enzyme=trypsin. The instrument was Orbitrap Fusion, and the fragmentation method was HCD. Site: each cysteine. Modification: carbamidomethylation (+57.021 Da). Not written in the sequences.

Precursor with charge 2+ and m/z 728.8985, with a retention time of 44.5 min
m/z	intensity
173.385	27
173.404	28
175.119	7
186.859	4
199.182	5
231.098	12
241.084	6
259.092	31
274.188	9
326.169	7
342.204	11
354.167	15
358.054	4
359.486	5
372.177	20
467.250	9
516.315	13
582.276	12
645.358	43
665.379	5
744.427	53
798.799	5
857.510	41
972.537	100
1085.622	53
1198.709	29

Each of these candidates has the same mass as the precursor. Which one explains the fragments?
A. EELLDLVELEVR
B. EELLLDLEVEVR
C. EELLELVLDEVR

Answer: A
How many b and y ions does each candidate match? 11 for A, 8 for B and 7 for C.

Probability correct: 0.99
Marked peaks: 972.54 (y_8) | 744.43 (y_6) | 1085.62 (y_9) | 645.36 (y_5) | 857.51 (y_7) | 259.09 (b_2) | 1198.71 (y_10) | 372.18 (b_3) | 354.17 (b_3-H2O) | 516.32 (y_4) | 231.10 (a_2) | 582.28 (b_5-H2O) | 342.20 (internal LLD) | 467.25 (b_4-H2O) | 274.19 (y_2) | 175.12 (y_1) | 241.08 (b_2-H2O)